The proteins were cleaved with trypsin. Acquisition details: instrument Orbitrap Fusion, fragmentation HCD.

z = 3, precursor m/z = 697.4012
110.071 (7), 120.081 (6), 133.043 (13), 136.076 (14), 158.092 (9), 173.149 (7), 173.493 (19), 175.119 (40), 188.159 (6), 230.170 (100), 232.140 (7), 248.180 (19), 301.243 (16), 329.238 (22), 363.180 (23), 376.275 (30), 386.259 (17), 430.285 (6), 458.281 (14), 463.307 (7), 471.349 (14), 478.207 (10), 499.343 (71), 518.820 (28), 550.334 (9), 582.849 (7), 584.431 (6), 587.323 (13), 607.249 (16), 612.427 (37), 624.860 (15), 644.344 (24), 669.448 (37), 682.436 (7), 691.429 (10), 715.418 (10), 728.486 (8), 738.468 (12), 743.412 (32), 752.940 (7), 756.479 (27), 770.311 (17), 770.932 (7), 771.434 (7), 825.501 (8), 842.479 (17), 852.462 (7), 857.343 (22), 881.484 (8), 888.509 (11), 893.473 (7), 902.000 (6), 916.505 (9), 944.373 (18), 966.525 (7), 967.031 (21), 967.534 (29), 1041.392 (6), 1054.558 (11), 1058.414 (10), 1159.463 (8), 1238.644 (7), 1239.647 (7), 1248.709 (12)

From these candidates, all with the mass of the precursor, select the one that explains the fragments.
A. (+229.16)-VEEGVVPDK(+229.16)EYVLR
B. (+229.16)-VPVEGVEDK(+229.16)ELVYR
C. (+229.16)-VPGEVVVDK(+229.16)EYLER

Best fit: A

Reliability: 0.99
Marked peaks: 175.119 y1+; 550.334 y4+; 518.820 y6++; 1248.709 y8+; 624.860 y8++; 881.484 y13++; 329.238 b1+; 458.281 b2+; 587.323 b3+; 644.344 b4+; 743.412 b5+; 842.479 b6+; 1054.558 b8+; 770.932 b10++; 852.462 b11++; 902.000 b12++; 158.092 y1-NH3+; 715.418 y10-NH3++; 301.243 a1+; 430.285 a2+; 136.076 imm. Y; 230.170 intact tag; 771.434 b10++ 13C